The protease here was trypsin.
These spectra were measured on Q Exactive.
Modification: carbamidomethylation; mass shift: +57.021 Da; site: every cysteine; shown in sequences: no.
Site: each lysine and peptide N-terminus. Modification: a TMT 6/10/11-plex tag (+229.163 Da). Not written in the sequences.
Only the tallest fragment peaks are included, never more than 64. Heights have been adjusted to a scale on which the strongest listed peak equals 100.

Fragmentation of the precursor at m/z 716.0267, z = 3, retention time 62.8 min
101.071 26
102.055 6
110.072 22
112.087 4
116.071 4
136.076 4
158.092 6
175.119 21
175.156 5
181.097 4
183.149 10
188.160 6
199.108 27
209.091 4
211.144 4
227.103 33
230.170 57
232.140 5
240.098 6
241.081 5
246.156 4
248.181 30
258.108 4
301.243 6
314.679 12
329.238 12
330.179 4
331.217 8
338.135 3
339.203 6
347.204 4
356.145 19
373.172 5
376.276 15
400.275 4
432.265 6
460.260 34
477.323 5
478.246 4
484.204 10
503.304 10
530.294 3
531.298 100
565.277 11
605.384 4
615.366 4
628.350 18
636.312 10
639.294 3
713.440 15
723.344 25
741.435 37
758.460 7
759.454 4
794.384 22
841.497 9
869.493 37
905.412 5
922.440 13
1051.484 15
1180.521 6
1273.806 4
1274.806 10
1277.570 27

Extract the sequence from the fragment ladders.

At charge 3+, a precursor m/z of 716.0267 gives a neutral mass of 2145.058 Da.

With water plus a proton (19.018) as the starting point, the y ladder from the C-terminus reads:
y1 175.119: +156.101 = R
y2 246.156: +71.037 = A
y3 347.204: +101.048 = T
y4 478.246: +131.042 = M
y5 565.277: +87.031 = S
y6 636.312: +71.035 = A
y7 723.344: +87.032 = S
y8 794.384: +71.040 = A
y9 922.440: +128.056 = Q
y10 1051.484: +129.044 = E
y11 1180.521: +129.037 = E
y12 1277.570: +97.049 = P
From the final y ion to the full peptide (MH+): 868.50 = a stretch of undetermined residues

b ions, from the N-terminus, starting at a proton (1.007):
b1 331.217: +330.210 = T with the terminal +229.16
b2 460.260: +129.043 = E
b3 531.298: +71.038 = A
b4 628.350: +97.052 = P
b5 741.435: +113.085 = L/I
b6 869.493: +128.058 = Q

The peptide TEAPIQPEEQASASMTAR is the match, with a theoretical mass of 2145.057 Da. Telling L from I takes more than these masses.

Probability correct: 0.99
Ion assignments: 175.119: y1; 246.156: y2; 347.204: y3; 478.246: y4; 565.277: y5; 636.312: y6; 723.344: y7; 794.384: y8; 922.440: y9; 1051.484: y10; 1180.521: y11; 1277.570: y12; 639.294: y12^2; 331.217: b1; 460.260: b2; 531.298: b3; 628.350: b4; 741.435: b5; 869.493: b6; 158.092: y1-17; 330.179: y3-17; 905.412: y9-17; 432.265: a2; 503.304: a3; 713.440: a5; 841.497: a6; 183.149: int(PI-28); 199.108: int(PE-28); 209.091: int(PE-18); 211.144: int(PI); 227.103: int(PE); 240.098: int(EQ-18); 258.108: int(EQ); 338.135: int(PEE-18); 339.203: int(PIQ); 356.145: int(PEE); 484.204: int(QPEE); 101.071: imm(Q); 102.055: imm(E); 112.087: imm(R-17); 230.170: cleaved tag